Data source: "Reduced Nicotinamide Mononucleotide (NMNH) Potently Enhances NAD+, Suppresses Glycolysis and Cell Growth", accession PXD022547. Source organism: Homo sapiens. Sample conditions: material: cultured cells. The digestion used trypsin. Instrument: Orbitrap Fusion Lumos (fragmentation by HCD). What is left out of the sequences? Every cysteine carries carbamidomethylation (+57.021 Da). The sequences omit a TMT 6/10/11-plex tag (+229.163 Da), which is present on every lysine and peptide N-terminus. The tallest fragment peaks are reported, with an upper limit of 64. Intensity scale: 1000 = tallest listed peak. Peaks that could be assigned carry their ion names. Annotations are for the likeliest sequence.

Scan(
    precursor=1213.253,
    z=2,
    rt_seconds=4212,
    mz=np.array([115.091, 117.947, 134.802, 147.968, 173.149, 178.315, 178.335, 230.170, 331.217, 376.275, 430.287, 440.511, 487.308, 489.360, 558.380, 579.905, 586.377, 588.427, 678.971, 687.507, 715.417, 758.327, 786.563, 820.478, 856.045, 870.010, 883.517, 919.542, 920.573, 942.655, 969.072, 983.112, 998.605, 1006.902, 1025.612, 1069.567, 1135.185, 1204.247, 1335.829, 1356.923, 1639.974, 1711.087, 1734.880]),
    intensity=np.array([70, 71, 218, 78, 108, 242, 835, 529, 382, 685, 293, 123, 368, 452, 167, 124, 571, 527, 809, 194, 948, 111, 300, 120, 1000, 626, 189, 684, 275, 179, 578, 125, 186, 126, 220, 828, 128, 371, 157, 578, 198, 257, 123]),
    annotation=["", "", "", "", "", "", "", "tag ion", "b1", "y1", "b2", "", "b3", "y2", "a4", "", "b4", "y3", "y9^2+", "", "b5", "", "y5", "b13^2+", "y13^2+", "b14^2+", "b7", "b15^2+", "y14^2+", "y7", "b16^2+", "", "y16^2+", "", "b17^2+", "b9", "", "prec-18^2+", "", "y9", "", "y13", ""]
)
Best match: TVGVEPAADGKGVVVVIK, 99%
Modified residues: only the fixed ones
Formula: C102[13C]12H196N23[15N]3O30
Bonds covered: 13 of 17
Organism: Homo sapiens